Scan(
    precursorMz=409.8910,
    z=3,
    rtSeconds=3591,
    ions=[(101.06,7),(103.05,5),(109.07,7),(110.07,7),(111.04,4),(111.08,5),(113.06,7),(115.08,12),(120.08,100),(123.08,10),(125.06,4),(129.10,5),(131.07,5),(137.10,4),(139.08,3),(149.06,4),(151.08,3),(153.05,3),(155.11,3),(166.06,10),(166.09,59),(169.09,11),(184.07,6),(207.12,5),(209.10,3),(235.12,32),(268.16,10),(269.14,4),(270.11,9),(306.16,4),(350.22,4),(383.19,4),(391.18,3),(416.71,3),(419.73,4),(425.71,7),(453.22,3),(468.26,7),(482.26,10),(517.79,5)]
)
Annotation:
- y1, 166.09
- b2, 235.12
- b3, 306.16
- b4, 453.22
- b8++, 425.71
- b9++, 482.26
- b8-H2O++, 416.71
- a2, 207.12
- int. HA, 209.10
- int. PGD, 270.11
- int. PGDL, 383.19
- H immonium, 110.07
- F immonium, 120.08
Shortlist:
1. PHAFKPGDLVF (confidence 99%)
Calculated mass: 1226.6448 Da
Share of listed intensity explained: 62%
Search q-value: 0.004
Protein match: Hepatoma-derived growth factor-related protein 2 (Hdgfl2, Q3UMU9)
Position in protein: 2-12

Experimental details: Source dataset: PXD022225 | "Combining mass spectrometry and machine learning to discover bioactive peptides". The material is from Mus musculus. Sample conditions: material: brain; strain: C57BL/KS; genotype: Lepr db/+; health: lean control; time: age 15 weeks. Digestion enzyme: none used. The data were collected using HCD fragmentation.